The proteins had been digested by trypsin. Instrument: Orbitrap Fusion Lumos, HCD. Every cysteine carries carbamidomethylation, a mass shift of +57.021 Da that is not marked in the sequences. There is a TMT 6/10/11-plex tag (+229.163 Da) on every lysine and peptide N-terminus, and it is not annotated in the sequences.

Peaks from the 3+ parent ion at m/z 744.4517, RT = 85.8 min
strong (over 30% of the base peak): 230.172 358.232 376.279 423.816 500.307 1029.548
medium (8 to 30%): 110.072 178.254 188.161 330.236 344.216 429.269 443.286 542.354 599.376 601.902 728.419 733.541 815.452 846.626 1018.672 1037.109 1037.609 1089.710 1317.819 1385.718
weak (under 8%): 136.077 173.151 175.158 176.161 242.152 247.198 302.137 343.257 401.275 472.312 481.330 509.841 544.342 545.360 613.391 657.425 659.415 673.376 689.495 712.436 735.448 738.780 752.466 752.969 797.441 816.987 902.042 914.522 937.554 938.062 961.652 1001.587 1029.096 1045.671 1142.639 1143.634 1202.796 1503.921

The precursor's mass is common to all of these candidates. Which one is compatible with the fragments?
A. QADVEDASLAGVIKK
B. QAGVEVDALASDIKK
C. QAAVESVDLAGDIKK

C. In terms of matched b and y ions, the counts are 9 for A, 11 for B and 29 for C.

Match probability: 99%
Annotation: 230.172 = cleaved tag | 242.152 = int. AAV | 302.137 = int. SVD | 330.236 = a1 | 358.232 = b1 | 376.279 = y1 | 401.275 = a2 | 423.816 = y3++ | 429.269 = b2 | 472.312 = a3 | 481.330 = y4++ | 500.307 = b3 | 509.841 = y5++ | 545.360 = y6++ | 599.376 = b4 | 601.902 = y7++ | 659.415 = y8++ | 728.419 = b5 | 733.541 = y2 | 738.780 = precursor-NH3+++ | 752.466 = y10++ | 752.969 = y10++ isotope | 797.441 = b6-H2O | 815.452 = b6 | 816.987 = y11++ | 846.626 = y3 | 902.042 = y13++ | 914.522 = b7 | 937.554 = y14++ | 938.062 = y14++ isotope | 961.652 = y4 | 1018.672 = y5 | 1029.548 = b8 | 1089.710 = y6 | 1142.639 = b9 | 1143.634 = b9 isotope | 1202.796 = y7 | 1317.819 = y8 | 1385.718 = b12 | 1503.921 = y10